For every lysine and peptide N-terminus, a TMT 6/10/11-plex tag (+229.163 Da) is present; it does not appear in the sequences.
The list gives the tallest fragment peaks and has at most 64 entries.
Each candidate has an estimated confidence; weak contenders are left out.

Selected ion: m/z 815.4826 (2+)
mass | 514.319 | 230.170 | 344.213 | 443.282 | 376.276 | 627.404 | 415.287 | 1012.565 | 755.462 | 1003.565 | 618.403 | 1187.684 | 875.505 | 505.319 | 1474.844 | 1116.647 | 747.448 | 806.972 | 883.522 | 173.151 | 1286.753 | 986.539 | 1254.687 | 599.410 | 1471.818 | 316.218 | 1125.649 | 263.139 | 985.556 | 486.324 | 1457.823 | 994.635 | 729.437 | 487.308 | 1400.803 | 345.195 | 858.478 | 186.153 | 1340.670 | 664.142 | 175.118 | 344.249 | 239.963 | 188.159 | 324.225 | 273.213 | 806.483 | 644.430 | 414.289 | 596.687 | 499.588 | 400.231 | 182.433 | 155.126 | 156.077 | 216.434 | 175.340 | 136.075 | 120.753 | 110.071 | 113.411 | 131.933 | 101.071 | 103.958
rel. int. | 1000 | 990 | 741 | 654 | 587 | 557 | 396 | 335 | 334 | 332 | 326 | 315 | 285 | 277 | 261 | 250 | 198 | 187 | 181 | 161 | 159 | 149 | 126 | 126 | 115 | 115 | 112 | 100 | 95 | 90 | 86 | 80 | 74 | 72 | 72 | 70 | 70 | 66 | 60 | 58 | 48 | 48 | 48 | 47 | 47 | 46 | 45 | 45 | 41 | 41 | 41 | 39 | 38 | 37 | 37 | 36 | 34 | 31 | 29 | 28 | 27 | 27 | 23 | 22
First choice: NVAIQQELEK (0.99)
Modifications: only the fixed ones
Theoretical neutral mass: 1628.9503 Da
Intensity explained: 82%
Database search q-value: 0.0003
Order not fixed by the main ion series: none
Peak labels:
- b3, 514.319
- whole tag, 230.170
- b1, 344.213
- b2, 443.282
- y1, 376.276
- b4, 627.404
- a2, 415.287
- b7, 1012.565
- b5, 755.462
- y6, 1003.565
- y3, 618.403
- y8, 1187.684
- y5, 875.505
- y2, 505.319
- y7, 1116.647
- y4, 747.448
- p-NH3²⁺, 806.972
- b6, 883.522
- y9, 1286.753
- y6-NH3, 986.539
- b9, 1254.687
- a4, 599.410
- a1, 316.218
- b8, 1125.649
- y6-H2O, 985.556
- a3, 486.324
- y4-H2O, 729.437
- y2-H2O, 487.308
- y5-NH3, 858.478
- p-H2O²⁺, 806.483
- immonium Q, 101.071

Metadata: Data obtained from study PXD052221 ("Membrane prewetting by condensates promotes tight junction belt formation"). This sample is of Canis lupus familiaris origin. Recorded for this sample: strain: MDCK-II. For digestion, trypsin was used. Source instrument: Orbitrap Fusion Lumos.